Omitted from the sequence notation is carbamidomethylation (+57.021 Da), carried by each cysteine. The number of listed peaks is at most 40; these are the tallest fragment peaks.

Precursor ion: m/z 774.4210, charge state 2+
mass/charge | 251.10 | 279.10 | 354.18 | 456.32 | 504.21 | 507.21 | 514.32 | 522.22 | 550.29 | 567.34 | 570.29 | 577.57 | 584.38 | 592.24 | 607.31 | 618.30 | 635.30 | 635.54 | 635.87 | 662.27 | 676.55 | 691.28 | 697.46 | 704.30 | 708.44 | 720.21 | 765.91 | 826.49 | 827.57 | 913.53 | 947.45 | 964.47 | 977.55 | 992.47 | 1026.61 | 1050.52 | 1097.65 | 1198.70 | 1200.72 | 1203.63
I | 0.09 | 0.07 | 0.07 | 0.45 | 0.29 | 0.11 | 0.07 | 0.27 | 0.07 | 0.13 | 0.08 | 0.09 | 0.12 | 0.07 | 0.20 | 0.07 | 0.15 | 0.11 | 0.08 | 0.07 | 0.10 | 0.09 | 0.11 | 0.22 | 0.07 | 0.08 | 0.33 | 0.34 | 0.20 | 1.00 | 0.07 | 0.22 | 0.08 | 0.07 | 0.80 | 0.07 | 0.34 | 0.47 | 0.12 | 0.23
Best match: DYATAISELQPLVK
ID confidence: confident, 99%
PTMs: none
Molecular formula: C70H114N16O23
Matched intensity: 70%
Cleavages seen: 9 of 13
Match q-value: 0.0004
Assigned peaks: y4 = 456.32, y5 = 584.38, y6 = 697.46, y7 = 826.49, y8 = 913.53, y9 = 1026.61, y10 = 1097.65, y11 = 1198.70, b2 = 279.10, b5 = 522.22, b6 = 635.30, b9 = 964.47, y5-17 = 567.34, b5-18 = 504.21, a2 = 251.10, a6 = 607.31, precursor-17^2+ = 765.91

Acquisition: Digestion protease: trypsin. The mass spectrometer used for acquisition was timsTOF Pro.